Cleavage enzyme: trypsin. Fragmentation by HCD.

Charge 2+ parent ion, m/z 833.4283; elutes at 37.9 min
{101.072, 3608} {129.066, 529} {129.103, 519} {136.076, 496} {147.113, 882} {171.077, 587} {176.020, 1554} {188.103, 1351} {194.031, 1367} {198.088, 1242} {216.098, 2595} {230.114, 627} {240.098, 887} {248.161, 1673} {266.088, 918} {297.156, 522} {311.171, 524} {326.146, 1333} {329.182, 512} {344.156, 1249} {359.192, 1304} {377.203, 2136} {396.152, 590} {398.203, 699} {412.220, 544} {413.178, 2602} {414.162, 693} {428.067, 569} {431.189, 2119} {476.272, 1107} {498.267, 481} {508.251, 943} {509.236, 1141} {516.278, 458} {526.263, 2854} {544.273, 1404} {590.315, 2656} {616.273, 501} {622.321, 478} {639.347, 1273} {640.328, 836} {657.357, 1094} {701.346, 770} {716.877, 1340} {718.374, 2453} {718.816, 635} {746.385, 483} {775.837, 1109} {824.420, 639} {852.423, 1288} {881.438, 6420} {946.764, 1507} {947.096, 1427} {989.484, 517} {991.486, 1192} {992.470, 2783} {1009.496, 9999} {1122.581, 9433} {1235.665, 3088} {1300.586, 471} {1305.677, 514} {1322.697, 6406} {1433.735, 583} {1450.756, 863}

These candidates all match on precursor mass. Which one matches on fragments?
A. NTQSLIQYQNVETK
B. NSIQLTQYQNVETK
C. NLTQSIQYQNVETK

It is A, NTQSLIQYQNVETK.

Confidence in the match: secure, 99%
Fragment assignments: 101.072 [Imm-Q], 129.103 [y1-H2O], 136.076 [Imm-Y], 147.113 [y1], 188.103 [a2], 198.088 [b2-H2O], 216.098 [b2], 230.114 [TQ internal], 248.161 [y2], 311.171 [QSL-H2O internal], 326.146 [b3-H2O], 329.182 [QSL internal], 344.156 [b3], 359.192 [y3-H2O], 377.203 [y3], 413.178 [b4-H2O], 414.162 [b4-NH3], 431.189 [b4], 476.272 [y4], 516.278 [a5], 526.263 [b5-H2O], 544.273 [b5], 590.315 [y5], 639.347 [b6-H2O], 640.328 [b6-NH3], 657.357 [b6], 701.346 [y6-NH3], 716.877 [y12-H2O^2], 718.374 [y6], 824.420 [prec-H2O^2], 881.438 [y7], 991.486 [y8-H2O], 992.470 [y8-NH3], 1009.496 [y8], 1122.581 [y9], 1235.665 [y10], 1305.677 [y11-NH3], 1322.697 [y11], 1433.735 [y12-NH3], 1450.756 [y12]